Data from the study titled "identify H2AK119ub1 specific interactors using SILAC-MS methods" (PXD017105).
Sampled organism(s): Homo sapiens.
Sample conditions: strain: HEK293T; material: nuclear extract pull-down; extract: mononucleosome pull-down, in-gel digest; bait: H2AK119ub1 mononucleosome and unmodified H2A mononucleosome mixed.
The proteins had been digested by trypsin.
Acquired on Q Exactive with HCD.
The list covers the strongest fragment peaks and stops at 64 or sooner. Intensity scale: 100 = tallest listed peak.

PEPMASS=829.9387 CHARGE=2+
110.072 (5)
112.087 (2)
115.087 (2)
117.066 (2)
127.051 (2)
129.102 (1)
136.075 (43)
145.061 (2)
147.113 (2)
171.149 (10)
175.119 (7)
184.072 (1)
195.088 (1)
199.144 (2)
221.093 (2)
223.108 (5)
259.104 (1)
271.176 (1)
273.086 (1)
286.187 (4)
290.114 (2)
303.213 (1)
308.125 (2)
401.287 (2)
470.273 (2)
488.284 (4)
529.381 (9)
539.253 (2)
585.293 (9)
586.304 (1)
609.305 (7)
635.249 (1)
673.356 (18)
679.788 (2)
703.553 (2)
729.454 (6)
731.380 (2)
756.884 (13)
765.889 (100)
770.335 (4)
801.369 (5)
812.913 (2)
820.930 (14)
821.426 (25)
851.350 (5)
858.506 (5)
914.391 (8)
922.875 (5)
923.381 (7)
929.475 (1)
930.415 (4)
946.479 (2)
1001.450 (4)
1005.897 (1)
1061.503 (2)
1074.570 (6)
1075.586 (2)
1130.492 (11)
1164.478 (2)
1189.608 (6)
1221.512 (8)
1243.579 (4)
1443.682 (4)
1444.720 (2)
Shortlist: {"VVDRDSEEAEIIRK": "99%"}
Chemical formula: C69H119N21O26
Calculated mass: 1657.8635 Da
Precursor error: -0.4 ppm
Share of listed intensity explained: 40%
Measured neutral mass: 1657.863 Da
Assignments:
110.072 (5) "n/a"
112.087 (2) "immonium R-NH3"
115.087 (2) "n/a"
117.066 (2) "n/a"
127.051 (2) "n/a"
129.102 (1) "y1-H2O"
136.075 (43) "n/a"
145.061 (2) "n/a"
147.113 (2) "y1"
171.149 (10) "a2"
175.119 (7) "n/a"
184.072 (1) "n/a"
195.088 (1) "n/a"
199.144 (2) "b2"
221.093 (2) "n/a"
223.108 (5) "n/a"
259.104 (1) "n/a"
271.176 (1) "n/a"
273.086 (1) "n/a"
286.187 (4) "y2-NH3"
290.114 (2) "n/a"
303.213 (1) "y2"
308.125 (2) "n/a"
401.287 (2) "n/a"
470.273 (2) "b4"
488.284 (4) "n/a"
529.381 (9) "y4"
539.253 (2) "n/a"
585.293 (9) "b5"
586.304 (1) "y10-H2O++"
609.305 (7) "n/a"
635.249 (1) "n/a"
673.356 (18) "y11++"
679.788 (2) "n/a"
703.553 (2) "n/a"
729.454 (6) "y6"
731.380 (2) "n/a"
756.884 (13) "b13++"
765.889 (100) "n/a"
770.335 (4) "n/a"
801.369 (5) "b7"
812.913 (2) "n/a"
820.930 (14) "precursor-H2O++"
821.426 (25) "precursor-NH3++"
851.350 (5) "n/a"
858.506 (5) "y7"
914.391 (8) "n/a"
922.875 (5) "n/a"
923.381 (7) "n/a"
929.475 (1) "n/a"
930.415 (4) "b8"
946.479 (2) "n/a"
1001.450 (4) "b9"
1005.897 (1) "n/a"
1061.503 (2) "n/a"
1074.570 (6) "y9"
1075.586 (2) "n/a"
1130.492 (11) "b10"
1164.478 (2) "n/a"
1189.608 (6) "y10"
1221.512 (8) "n/a"
1243.579 (4) "b11"
1443.682 (4) "n/a"
1444.720 (2) "n/a"